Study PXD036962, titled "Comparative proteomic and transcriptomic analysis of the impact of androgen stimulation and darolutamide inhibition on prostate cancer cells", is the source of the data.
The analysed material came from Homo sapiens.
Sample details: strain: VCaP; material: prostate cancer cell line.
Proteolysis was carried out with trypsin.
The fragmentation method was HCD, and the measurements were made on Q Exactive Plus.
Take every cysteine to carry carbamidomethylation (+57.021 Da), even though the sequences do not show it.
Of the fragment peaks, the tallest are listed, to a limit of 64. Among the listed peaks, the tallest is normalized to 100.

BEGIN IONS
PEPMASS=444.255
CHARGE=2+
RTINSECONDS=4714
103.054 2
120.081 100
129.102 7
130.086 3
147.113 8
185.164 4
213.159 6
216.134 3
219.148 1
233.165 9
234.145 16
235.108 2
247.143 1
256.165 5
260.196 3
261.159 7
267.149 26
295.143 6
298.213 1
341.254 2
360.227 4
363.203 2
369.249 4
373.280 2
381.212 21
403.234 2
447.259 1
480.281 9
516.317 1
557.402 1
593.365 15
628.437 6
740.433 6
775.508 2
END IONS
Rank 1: FFLVFSK (confidence 0.99)
Molecular formula: C47H66N8O9 | Monoisotopic mass: 886.4953 Da | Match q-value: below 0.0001 | Order taken from the database: none
Annotation: 120.081: immonium F | 129.102: y_1-H2O | 130.086: y_1-NH3 | 147.113: y_1 | 185.164: int. LV-CO | 213.159: int. LV | 216.134: y_2-H2O | 219.148: int. VF-CO | 234.145: y_2 | 235.108: int. FS | 247.143: int. VF | 267.149: a_2 | 295.143: b_2 | 360.227: int. FLV | 363.203: y_3-H2O | 381.212: y_3 | 447.259: int. LVFS | 480.281: y_4 | 593.365: y_5 | 740.433: y_6
Likely also present: LFAALLIK, 2+, precursor 444.80. Ions: 260.196: y_2 | 261.159: b_2 | 373.280: y_3 | 403.234: b_4 | 516.317: b_5 | 557.402: y_5 | 628.437: y_6 | 775.508: y_7